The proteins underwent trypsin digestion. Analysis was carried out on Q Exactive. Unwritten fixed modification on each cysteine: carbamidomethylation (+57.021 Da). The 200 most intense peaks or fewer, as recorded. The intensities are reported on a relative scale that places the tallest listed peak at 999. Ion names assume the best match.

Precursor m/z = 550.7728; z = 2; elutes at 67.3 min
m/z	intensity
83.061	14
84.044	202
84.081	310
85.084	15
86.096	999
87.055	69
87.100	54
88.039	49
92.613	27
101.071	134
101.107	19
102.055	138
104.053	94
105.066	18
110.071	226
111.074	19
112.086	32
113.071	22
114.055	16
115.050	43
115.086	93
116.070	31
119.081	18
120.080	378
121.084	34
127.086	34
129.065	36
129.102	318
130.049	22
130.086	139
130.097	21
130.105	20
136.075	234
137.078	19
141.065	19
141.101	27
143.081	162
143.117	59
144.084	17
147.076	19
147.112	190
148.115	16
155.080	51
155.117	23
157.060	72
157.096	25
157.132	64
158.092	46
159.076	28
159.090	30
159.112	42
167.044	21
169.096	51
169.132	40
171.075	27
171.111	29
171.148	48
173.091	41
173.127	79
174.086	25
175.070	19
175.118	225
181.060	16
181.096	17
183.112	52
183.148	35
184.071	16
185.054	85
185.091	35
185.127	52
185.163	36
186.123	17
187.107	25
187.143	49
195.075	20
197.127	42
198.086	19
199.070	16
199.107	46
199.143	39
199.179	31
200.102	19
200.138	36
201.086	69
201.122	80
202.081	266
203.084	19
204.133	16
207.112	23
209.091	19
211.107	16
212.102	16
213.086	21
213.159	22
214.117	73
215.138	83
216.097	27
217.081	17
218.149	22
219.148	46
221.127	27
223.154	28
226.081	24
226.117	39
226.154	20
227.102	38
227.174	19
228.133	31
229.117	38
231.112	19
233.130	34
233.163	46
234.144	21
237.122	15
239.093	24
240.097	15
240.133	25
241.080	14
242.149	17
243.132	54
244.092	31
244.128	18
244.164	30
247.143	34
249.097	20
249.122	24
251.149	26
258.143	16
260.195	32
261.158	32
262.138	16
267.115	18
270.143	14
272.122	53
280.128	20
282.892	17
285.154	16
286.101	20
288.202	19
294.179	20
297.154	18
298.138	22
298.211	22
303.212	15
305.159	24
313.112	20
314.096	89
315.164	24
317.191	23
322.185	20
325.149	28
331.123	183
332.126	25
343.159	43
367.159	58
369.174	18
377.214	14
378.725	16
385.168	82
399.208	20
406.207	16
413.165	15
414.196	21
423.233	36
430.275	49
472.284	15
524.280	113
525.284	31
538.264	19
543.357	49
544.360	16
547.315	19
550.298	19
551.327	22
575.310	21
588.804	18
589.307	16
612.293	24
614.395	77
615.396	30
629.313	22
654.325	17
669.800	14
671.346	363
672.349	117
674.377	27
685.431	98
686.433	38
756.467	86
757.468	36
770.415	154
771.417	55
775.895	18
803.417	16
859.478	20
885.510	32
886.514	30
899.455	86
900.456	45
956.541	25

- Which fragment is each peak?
  y_1+ = 175.118, y_2+ = 322.185, y_3+ = 423.233, y_4+ = 524.280, y_5+ = 671.346, y_6+ = 770.415, y_7+ = 899.455, b_2+ = 202.081, b_3+ = 331.123, y_1-NH3+ = 158.092, y_2-NH3+ = 305.159, y_3-NH3+ = 406.207, y_5-NH3+ = 654.325, b_2-H2O+ = 184.071, b_2-NH3+ = 185.054, b_3-H2O+ = 313.112, b_3-NH3+ = 314.096, b_4-NH3+ = 413.165, a_2+ = 174.086, internal NEV-H2O = 325.149, internal NEV = 343.159, immonium E-H2O = 84.044, immonium N = 87.055, immonium E = 102.055, immonium R-NH3 = 112.086, immonium F = 120.080, immonium F isotope = 121.084, b_2+ isotope = 203.084, b_3+ isotope = 332.126, y_4+ isotope = 525.284, y_5+ isotope = 672.349, y_6+ isotope = 771.417, y_7+ isotope = 900.456

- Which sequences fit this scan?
  - SNEVFTTFR (99%)

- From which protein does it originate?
  Taxilin gamma (txlng, A0A671UKP5), residues 316 to 324.

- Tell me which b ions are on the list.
  b2 and b3.